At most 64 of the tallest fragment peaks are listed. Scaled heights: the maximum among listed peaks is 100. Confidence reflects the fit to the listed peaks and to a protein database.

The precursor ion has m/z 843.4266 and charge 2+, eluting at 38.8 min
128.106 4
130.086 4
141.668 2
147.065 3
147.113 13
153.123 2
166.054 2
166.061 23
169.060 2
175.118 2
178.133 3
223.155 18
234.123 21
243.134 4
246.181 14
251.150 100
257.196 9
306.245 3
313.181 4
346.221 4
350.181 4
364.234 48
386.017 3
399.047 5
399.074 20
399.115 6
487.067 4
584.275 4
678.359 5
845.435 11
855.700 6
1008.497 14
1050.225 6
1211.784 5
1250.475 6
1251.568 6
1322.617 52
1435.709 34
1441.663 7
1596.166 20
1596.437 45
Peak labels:
130.086 → y1-NH3
147.113 → y1
223.155 → a2
246.181 → y2
251.150 → b2
346.221 → b3-H2O
364.234 → b3
678.359 → b6
845.435 → y8
1008.497 → y9
1322.617 → y12
1435.709 → y13
Best match: IHLANEYGQDEAVVK - confident
Chemical formula: C74H116N20O25
Calculated mass: 1684.8420 Da
Precursor error: -2.0 ppm
Intensity explained: 58%
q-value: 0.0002
Precursor neutral mass: 1684.839 Da

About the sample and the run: The sample was obtained from Schistosoma mansoni. The sample: material: esophageal fragment of adult worm; time: adult, 45 days after mouse infection. Enzyme used for proteolysis: trypsin. Data were collected on Q Exactive HF.